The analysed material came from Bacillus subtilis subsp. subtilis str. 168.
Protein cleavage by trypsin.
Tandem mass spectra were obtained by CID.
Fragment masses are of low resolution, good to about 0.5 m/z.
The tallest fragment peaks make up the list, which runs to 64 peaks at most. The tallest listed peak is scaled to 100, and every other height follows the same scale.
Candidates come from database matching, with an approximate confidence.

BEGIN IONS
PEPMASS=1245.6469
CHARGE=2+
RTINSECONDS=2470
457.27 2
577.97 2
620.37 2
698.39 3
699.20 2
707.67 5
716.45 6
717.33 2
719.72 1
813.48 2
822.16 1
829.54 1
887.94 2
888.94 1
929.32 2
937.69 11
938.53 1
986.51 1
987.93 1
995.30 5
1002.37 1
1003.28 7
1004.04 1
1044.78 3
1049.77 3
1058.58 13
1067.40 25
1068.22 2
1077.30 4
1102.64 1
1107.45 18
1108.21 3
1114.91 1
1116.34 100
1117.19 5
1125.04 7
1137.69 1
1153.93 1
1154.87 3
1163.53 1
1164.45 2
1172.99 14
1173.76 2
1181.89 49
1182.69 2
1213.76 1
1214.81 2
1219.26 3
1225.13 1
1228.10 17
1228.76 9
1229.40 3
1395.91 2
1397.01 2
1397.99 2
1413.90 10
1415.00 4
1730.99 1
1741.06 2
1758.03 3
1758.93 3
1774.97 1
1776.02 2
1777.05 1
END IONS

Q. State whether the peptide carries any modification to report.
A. No.

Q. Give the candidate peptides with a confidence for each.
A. IEDYVVENDRRNSAIPMLDLK
Chance of being right: 0.90
Runners-up: none

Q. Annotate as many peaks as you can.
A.
| m/z | ion |
|---|---|
| 707.67 | y12 2+ |
| 716.45 | y6 |
| 717.33 | y6 isotope |
| 1067.40 | y18 2+ |
| 1077.30 | b9 |
| 1107.45 | b19-H2O 2+ or b19-NH3 2+ |
| 1116.34 | b19 2+ |
| 1172.99 | b20 2+ |
| 1395.91 | y12-H2O |
| 1397.01 | y12-H2O isotope |
| 1413.90 | y12 |
| 1415.00 | y12 isotope |
| 1758.03 | b15-NH3 |
| 1758.93 | b15-NH3 isotope |

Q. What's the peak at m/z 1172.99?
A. The peak at m/z 1172.99 is assigned to b20 2+, which represents the first 20 residues (IEDYVVENDRRNSAIPMLDL), charge 2+.

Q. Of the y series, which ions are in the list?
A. y6, y12 and y18.